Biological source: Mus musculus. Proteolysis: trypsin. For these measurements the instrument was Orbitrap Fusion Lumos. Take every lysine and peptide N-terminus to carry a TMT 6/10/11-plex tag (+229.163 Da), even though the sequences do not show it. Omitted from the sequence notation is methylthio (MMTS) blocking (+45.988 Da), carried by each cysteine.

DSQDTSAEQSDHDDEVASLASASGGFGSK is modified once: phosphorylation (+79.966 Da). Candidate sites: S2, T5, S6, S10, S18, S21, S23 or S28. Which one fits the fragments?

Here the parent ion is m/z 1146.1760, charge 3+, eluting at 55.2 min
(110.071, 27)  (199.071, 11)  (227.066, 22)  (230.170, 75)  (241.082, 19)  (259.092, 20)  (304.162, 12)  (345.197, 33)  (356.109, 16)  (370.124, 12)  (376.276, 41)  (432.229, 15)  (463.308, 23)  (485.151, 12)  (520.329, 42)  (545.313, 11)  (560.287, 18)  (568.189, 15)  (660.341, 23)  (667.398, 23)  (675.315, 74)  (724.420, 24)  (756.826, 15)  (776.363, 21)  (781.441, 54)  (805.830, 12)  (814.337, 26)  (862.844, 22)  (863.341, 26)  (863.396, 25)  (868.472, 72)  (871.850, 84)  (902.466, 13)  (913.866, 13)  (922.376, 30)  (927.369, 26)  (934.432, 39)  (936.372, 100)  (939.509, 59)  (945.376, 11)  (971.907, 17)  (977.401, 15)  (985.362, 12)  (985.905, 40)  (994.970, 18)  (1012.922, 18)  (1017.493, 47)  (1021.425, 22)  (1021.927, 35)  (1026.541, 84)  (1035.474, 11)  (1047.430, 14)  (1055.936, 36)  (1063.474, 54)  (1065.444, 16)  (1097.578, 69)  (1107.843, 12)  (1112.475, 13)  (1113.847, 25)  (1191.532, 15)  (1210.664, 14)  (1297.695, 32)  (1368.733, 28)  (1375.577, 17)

DSQDTSAEQS(+79.97)DHDDEVASLASASGGFGSK, modified at S10. b6 at 863.396, b7 at 934.432 and b8 at 1063.474 can be matched with the modification on S10, but not with it on S6. Compatible with b6 at 863.396, b7 at 934.432 and b8 at 1063.474: S10. Not compatible: T5. Ion(s) b4 at 675.315, b7 at 934.432 and b8 at 1063.474: match for S10, no match for S2.

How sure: confident
Peak assignments: 110.071 [H immonium], 230.170 [cleaved tag], 345.197 [b1], 376.276 [y1], 432.229 [b2], 463.308 [y2], 520.329 [y3], 560.287 [b3], 667.398 [y4], 675.315 [b4], 724.420 [y5], 756.826 [b12-H3PO4++], 776.363 [b5], 781.441 [y6], 814.337 [b13-H3PO4++], 863.396 [b6], 868.472 [y7], 871.850 [b14-H3PO4++], 934.432 [b7], 936.372 [b15-H3PO4++], 939.509 [y8], 985.362 [b15++], 985.905 [b16-H3PO4++], 1021.425 [b17-H3PO4++], 1021.927 [b17-H3PO4++ isotope], 1026.541 [y9], 1035.474 [a8], 1063.474 [b8], 1097.578 [y10], 1191.532 [b9], 1210.664 [y11], 1297.695 [y12], 1368.733 [y13], 1375.577 [b11-H3PO4]